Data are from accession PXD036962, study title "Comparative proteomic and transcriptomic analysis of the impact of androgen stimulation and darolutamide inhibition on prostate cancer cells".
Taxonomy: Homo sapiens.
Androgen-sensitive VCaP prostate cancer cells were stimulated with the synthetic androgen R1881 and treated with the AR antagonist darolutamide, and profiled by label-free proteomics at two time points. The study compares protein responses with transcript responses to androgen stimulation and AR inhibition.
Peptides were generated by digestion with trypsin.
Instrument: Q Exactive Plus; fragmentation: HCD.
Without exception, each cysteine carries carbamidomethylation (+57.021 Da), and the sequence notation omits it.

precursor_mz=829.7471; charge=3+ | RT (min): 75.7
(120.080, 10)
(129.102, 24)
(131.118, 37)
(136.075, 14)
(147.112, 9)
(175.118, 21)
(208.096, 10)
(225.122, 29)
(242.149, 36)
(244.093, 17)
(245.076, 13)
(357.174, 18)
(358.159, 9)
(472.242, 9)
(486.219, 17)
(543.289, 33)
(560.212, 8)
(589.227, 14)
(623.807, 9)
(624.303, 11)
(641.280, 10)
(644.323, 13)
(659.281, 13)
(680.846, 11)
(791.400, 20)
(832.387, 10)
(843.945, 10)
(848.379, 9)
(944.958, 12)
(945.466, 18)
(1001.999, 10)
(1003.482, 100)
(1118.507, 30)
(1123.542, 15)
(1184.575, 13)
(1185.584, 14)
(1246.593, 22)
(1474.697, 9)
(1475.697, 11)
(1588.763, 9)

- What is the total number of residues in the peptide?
  Residues: 22.

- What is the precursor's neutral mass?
  It comes to 2486.219 Da, via (m/z − 1.00728) × 3.

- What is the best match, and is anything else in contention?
  LQDELSDVIDIKDPDFTPAAER
Match confidence: near certain, 99%

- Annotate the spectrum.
  175.12: y1
543.29: y5
791.40: y7
1003.48: y9
1118.51: y10
1246.59: y11
623.81: y11^2+
1474.70: y13
843.95: y15^2+
944.96: y17^2+
1123.54: y20^2+
242.15: b2
357.17: b3
486.22: b4
225.12: b2-NH3
244.09: int QD
245.08: int DE
358.16: int DEL
472.24: int DIKD
120.08: imm(F)
624.30: y11^2+ 13C
945.47: y17^2+ 13C
1475.70: y13 13C

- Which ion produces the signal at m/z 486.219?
  m/z 486.219 is b4: the first 4 residues (LQDE), charge 1+.